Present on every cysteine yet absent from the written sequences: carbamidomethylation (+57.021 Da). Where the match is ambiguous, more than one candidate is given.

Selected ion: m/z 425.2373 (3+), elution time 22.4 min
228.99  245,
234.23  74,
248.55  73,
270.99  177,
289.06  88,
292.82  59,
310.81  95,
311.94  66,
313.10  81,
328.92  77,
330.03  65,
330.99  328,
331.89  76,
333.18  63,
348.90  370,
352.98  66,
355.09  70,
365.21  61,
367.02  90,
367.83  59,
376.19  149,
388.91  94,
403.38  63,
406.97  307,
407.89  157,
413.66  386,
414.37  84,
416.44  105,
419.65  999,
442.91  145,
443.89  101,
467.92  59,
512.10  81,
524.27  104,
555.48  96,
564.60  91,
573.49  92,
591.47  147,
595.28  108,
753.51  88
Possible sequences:
- QQRQAASKAASK (99%)
Modified residues: none; Chemical formula: C51H92N20O18; Calculated mass: 1272.6898 Da; Error: +0.2 ppm; Bond coverage: 4 of 11; Source protein: Nuclear ubiquitous casein and cyclin-dependent kinase substrate 1 isoform X1 (NUCKS1, A0A6J0U226); Order not fixed by the main ion series: Q2-A6, S7-K8, S11-K12
Identified fragments:
| m/z | ion |
|---|---|
| 234.23 | y2+ |
| 376.19 | y4+ |
| 419.65 | prec-H2O+++ |
| 512.10 | b10-H2O++ |
| 524.27 | b4-NH3+ |
| 555.48 | b11-H2O++ |
| 564.60 | b11++ or y11-H2O++ |
| 573.49 | y11++ |
| 591.47 | y6+ |

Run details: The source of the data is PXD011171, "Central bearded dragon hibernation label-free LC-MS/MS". Organism of origin: Pogona vitticeps. Protease: trypsin. Measurements were performed with Orbitrap Fusion Lumos as the instrument. The fragment scans are low resolution (about ±0.5 m/z).